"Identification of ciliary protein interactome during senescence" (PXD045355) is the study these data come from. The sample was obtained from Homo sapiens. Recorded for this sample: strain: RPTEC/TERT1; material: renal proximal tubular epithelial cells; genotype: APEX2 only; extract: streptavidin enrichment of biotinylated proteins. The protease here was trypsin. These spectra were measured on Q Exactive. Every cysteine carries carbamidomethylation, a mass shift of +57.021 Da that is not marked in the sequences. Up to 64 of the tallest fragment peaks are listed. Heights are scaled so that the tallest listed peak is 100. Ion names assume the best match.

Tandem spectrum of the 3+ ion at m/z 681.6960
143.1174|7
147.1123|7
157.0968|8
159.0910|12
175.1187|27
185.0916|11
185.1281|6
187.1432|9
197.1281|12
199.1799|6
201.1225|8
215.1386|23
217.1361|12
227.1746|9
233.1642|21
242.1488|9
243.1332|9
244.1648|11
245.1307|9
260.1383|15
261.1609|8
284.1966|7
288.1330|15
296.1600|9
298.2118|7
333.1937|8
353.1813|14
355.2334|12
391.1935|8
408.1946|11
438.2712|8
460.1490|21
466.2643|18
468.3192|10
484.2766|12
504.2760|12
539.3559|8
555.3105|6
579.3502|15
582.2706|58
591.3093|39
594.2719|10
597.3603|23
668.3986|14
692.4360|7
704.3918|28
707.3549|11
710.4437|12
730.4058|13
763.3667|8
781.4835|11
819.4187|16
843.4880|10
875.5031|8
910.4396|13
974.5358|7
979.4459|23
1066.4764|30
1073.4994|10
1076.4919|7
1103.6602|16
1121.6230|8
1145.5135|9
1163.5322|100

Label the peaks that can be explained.
m/z 175.1187: y1+ +R
m/z 391.1935: y3+ +TD
m/z 504.2760: y4+ +L
m/z 591.3093: y5+ +S
m/z 296.1600: y5++
m/z 704.3918: y6+ +I
m/z 819.4187: y7+ +D
m/z 979.4459: y8+ +C
m/z 1066.4764: y9+ +S
m/z 1163.5322: y10+ +P
m/z 582.2706: y10++
m/z 243.1332: b2+ +EI
m/z 484.2766: b5+ +AGL
m/z 597.3603: b6+ +L
m/z 710.4437: b7+ +L
m/z 781.4835: b8+ +A
m/z 1145.5135: y10-H2O+
m/z 353.1813: b4-H2O+
m/z 466.2643: b5-H2O+
m/z 579.3502: b6-H2O+
m/z 692.4360: b7-H2O+
m/z 215.1386: a2+
m/z 157.0968: internal PS-CO
m/z 185.0916: internal PS
m/z 185.1281: internal IA
m/z 197.1281: internal VP
m/z 199.1799: internal LL-CO
m/z 201.1225: internal IS
m/z 227.1746: internal LL
m/z 242.1488: internal IAG
m/z 284.1966: internal GLL
m/z 298.2118: internal LLA
m/z 355.2334: internal IAGL
m/z 460.1490: internal PSCD

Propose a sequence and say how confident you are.
1. EIAGLLLAVPSCDISLTDR | near certain, 99%

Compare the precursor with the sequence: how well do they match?
The error is -2.7 ppm relative to the theoretical m/z of 681.6979.